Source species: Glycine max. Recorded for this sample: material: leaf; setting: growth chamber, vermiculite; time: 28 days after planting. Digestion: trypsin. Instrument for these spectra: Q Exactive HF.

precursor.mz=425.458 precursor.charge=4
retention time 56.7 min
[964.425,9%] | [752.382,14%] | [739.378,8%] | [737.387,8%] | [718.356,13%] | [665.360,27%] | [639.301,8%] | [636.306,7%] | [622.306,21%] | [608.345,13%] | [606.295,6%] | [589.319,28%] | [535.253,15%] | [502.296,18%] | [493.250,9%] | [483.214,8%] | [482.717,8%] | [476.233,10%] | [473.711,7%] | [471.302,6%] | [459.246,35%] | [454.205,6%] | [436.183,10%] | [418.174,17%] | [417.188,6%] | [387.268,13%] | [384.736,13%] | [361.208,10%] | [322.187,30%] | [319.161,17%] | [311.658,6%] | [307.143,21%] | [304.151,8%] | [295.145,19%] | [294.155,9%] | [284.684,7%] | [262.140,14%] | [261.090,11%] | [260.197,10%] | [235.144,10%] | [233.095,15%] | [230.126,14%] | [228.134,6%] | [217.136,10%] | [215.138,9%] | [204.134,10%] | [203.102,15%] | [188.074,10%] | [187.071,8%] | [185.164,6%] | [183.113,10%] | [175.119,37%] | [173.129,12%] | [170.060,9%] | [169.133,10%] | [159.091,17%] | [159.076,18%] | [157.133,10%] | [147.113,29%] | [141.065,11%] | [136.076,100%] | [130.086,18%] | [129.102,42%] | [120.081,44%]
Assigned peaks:
m/z 175.119: y1 +R
m/z 322.187: y2 +F
m/z 459.246: y3 +H
m/z 230.126: y3^2
m/z 622.306: y4 +Y
m/z 311.658: y4^2
m/z 454.205: b9^2
m/z 964.425: b10 +G
m/z 482.717: b10^2
m/z 473.711: b10-H2O^2
m/z 228.134: int GGL
m/z 120.081: Imm-F
m/z 136.076: Imm-Y
Putative IDs:
- EDRPHGSAGGLYHFR (probable)
PTMs: none; Cleavages seen: 6 of 14; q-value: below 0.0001; Neutral mass: 1697.803 Da; Residues whose order the peaks leave open: E1-G9